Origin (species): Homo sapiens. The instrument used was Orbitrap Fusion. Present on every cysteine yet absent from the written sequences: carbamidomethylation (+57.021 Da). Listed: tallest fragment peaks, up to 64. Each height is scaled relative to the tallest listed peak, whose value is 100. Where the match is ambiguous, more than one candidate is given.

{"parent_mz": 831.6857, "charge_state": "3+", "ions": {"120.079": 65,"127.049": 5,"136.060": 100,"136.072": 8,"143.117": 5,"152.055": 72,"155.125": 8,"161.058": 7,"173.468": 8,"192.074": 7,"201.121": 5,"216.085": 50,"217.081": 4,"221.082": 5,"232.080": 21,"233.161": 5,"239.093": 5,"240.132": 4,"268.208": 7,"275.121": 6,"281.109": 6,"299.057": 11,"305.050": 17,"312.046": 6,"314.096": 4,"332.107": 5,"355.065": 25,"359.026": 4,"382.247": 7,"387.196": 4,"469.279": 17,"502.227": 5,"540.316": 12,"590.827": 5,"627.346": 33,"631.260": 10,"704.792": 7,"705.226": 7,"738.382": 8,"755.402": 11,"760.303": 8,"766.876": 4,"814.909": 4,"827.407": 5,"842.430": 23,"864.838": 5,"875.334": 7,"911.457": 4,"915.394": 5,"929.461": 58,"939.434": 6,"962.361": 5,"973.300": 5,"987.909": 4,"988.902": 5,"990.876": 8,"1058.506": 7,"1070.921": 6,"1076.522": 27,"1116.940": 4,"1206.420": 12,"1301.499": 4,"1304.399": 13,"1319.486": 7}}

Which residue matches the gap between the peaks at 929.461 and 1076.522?
That is a gap of 147.061, so it matches phenylalanine (F) (residue mass 147.068).

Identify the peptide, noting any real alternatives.
GLFS(+79.97)DEEDSEDLFSSQSASNLK(+8.01) (strong)

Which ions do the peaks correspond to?
y1 = 155.13 | y2 = 268.21 | y3 = 382.25 | y4 = 469.28 | y5 = 540.32 | y6 = 627.35 | y7 = 755.40 | y8 = 842.43 | y9 = 929.46 | y10 = 1076.52 | b8 = 973.30 | b11 = 1304.40 | y7-NH3 = 738.38 | y9-H2O = 911.46 | y10-H2O = 1058.51 | b4-H3PO4 = 387.20 | b5-H3PO4 = 502.23 | b6-H3PO4 = 631.26 | b7-H3PO4 = 760.30 | b8-H3PO4 = 875.33 | b9-H3PO4 = 962.36 | b11-H3PO4 = 1206.42 | a2 = 143.12 | internal-SE = 217.08 | internal-EDS-H2O = 314.10 | internal-EDS = 332.11 | imm F = 120.08

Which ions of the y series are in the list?
y1, y2, y3, y4, y5, y6, y7, y8, y9 and y10.